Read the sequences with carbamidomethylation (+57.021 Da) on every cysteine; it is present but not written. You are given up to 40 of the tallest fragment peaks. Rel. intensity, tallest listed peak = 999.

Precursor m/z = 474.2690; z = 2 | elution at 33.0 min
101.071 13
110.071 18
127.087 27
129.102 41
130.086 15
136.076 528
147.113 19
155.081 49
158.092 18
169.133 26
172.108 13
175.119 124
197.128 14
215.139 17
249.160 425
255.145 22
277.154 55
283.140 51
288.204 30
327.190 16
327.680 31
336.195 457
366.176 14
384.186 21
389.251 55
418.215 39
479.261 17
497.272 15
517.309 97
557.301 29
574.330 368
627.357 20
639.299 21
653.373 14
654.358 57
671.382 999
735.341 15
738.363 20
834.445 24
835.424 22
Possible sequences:
  IYPGQTLR - 0.99
PTMs: none
Calculated mass: 946.5236 Da
Share of listed intensity explained: 92%
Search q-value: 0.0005
Residues whose order the peaks leave open: none
Labelled peaks:
101.071 13 imm. Q
110.071 18 ?
127.087 27 int(PG-CO)
129.102 41 ?
130.086 15 ?
136.076 528 imm. Y
147.113 19 ?
155.081 49 int(PG)
158.092 18 y1-NH3
169.133 26 ?
172.108 13 ?
175.119 124 y1
197.128 14 int(TL-H2O)
215.139 17 int(TL)
249.160 425 a2
255.145 22 ?
277.154 55 b2
283.140 51 int(PGQ)
288.204 30 y2
327.190 16 y6-H2O++
327.680 31 y6-NH3++
336.195 457 y6++
366.176 14 ?
384.186 21 int(PGQT)
389.251 55 y3
418.215 39 ?
479.261 17 ?
497.272 15 int(PGQTL)
517.309 97 y4
557.301 29 y5-NH3
574.330 368 y5
627.357 20 ?
639.299 21 ?
653.373 14 y6-H2O
654.358 57 y6-NH3
671.382 999 y6
735.341 15 ?
738.363 20 ?
834.445 24 y7
835.424 22 ?

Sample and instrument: Protease: trypsin.